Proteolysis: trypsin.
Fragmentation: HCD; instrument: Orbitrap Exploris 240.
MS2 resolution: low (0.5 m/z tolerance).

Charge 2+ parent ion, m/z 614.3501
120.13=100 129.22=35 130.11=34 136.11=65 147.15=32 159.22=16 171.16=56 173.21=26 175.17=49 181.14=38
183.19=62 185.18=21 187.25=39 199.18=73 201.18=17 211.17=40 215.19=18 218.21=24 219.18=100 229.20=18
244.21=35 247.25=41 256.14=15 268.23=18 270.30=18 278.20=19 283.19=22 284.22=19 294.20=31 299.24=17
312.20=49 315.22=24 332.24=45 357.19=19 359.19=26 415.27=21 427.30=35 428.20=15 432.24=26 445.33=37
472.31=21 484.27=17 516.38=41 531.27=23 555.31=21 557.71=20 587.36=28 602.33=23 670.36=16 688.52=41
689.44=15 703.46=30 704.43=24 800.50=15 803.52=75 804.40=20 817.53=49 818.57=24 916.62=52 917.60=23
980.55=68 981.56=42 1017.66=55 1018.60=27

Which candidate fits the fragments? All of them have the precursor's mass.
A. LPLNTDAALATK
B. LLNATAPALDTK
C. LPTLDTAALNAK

C, that is, LPTLDTAALNAK. Count the b and y ions that match: 7 for A, 3 for B and 14 for C.

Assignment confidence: 99%
Ion assignments: 803.52 y8; 183.19 a2; 1017.66 y10; 916.62 y9; 312.20 b3; 332.24 y3; 516.38 y5; 688.52 y7; 211.17 b2; 445.33 y4; 427.30 y4-H2O; 129.22 y1-H2O; 147.15 y1; 294.20 b3-H2O or y6 2+; 587.36 y6; 1018.60 y10 iso1; 218.21 y2; 315.22 y3-NH3; 917.60 y9 iso1; 804.40 y8 iso1; 201.18 y2-NH3; 689.44 y7 iso1